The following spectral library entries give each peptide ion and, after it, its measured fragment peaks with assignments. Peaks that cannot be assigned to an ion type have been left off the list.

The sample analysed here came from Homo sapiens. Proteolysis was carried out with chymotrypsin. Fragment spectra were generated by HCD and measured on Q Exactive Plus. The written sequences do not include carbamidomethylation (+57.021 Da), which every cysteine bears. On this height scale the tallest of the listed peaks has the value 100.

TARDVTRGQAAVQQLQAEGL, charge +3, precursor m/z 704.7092
101.071 [18] "Q immonium"
102.055 [9] "E immonium"
132.102 [19] "y1"
155.081 [5] "b2-H2O"
173.092 [9] "b2"
189.123 [21] "y2"
200.103 [6] "internal QA"
201.087 [16] "internal AE"
240.097 [4] "internal AEG-H2O"
242.149 [9] "internal QL"
258.108 [6] "internal AEG"
300.155 [8] "y3-H2O"
318.165 [5] "y3"
329.145 [5] "internal QAE"
371.191 [5] "y4-H2O"
389.201 [5] "y4"
499.248 [4] "y5-H2O"
564.299 [23] "b11^2+"
613.832 [31] "b12^2+"
677.861 [51] "b13^2+"
698.706 [4] "precursor-H2O^3+"
733.375 [5] "b14-NH3^2+"
741.891 [100] "b14^2+"
789.920 [6] "b15-NH3^2+"
798.432 [55] "b15^2+"
853.949 [4] "b16-NH3^2+"
862.462 [70] "b16^2+"
897.981 [26] "b17^2+"
962.504 [32] "b18^2+"
Estimated confidence: near certain

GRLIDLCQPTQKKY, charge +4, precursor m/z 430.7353
101.071 [10] "Q immonium"
133.043 [33] "C(cam) immonium"
136.075 [48] "Y immonium"
182.081 [29] "y1"
197.103 [24] "b2-NH3"
214.129 [43] "b2"
299.218 [17] "a3"
309.154 [10] "internal QPT-H2O"
310.177 [13] "y2"
327.166 [11] "internal QPT"
327.213 [43] "b3"
382.718 [20] "y6^2+"
412.302 [15] "a4"
437.742 [22] "y7-H2O^2+"
438.232 [30] "y7-NH3^2+"
440.298 [21] "b4"
455.262 [16] "internal PTQK"
526.762 [31] "y8^2+"
555.324 [100] "b5"
640.818 [8] "y10^2+"
668.413 [15] "b6"
764.428 [43] "y6"
Estimated confidence: near certain

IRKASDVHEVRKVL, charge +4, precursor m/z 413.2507
102.055 [10] "E immonium"
110.071 [59] "H immonium"
132.102 [41] "y1"
226.160 [22] "b4-H2O^2+"
235.166 [16] "b4^2+"
237.134 [13] "internal VH"
253.165 [17] "b2-NH3"
270.193 [9] "b2"
294.182 [15] "y7^3+"
307.721 [45] "y5^2+"
327.208 [19] "y8^3+"
336.194 [21] "b6^2+"
372.240 [11] "y6^2+"
384.979 [9] "y13^4+"
385.227 [8] "y13^4+ iso1"
398.286 [20] "b3"
408.747 [40] "precursor-H2O^4+"
408.997 [33] "precursor-NH3^4+"
440.770 [73] "y7^2+"
454.258 [46] "b8^2+"
473.944 [31] "b12^3+"
490.306 [22] "y8^2+"
506.967 [32] "b13^3+"
507.299 [33] "b13^3+ iso1"
512.970 [100] "y13^3+"
515.369 [8] "y4"
518.780 [25] "b9^2+"
547.819 [16] "y9^2+"
591.336 [19] "y10^2+"
614.434 [19] "y5"
671.383 [81] "b6"
743.477 [33] "y6"
770.452 [14] "b7"
Estimated confidence: near certain

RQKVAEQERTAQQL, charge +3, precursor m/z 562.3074
101.071 [18] "Q immonium"
102.055 [3] "E immonium"
132.102 [16] "y1"
173.092 [4] "internal TA"
242.149 [16] "y2-H2O"
243.133 [21] "y2-NH3"
247.662 [5] "b4-H2O^2+"
256.667 [5] "b4^2+"
260.160 [5] "y2"
292.187 [3] "b5^2+"
356.707 [3] "b6^2+"
413.260 [4] "b3"
512.331 [4] "b4"
556.302 [2] "precursor-H2O^3+"
556.631 [23] "precursor-NH3^3+"
583.365 [4] "b5"
613.835 [4] "b10^2+"
628.318 [7] "y11-NH3^2+"
640.836 [3] "b11-NH3^2+"
649.351 [25] "b11^2+"
699.381 [21] "y6-NH3"
704.375 [4] "b12-H2O^2+"
704.868 [7] "b12-NH3^2+"
712.410 [5] "b6"
713.379 [100] "b12^2+"
768.897 [6] "b13-NH3^2+"
777.408 [32] "b13^2+"
845.442 [3] "y7"
956.482 [3] "y8-NH3"
Estimated confidence: near certain